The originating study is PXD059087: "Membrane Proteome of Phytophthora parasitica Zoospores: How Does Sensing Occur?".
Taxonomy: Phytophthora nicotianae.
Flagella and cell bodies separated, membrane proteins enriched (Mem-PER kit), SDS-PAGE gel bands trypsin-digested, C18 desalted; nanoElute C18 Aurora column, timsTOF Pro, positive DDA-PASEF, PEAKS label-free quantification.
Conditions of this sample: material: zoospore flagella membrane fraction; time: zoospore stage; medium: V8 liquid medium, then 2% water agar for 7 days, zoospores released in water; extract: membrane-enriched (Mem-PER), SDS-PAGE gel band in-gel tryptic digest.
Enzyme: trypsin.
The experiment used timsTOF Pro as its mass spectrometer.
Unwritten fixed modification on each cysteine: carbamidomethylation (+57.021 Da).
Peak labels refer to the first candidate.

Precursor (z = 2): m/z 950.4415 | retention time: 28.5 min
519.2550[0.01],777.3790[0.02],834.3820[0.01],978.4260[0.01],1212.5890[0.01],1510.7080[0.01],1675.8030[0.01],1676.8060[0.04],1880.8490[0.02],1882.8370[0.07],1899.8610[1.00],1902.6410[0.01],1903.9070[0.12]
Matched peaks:
- y4, 519.2550
- y8, 978.4260
- prec, 1899.8610
Sequence: PALSYDQFAMQETQDR - 60% / none of these - 40%
Neutral mass: 1898.868 Da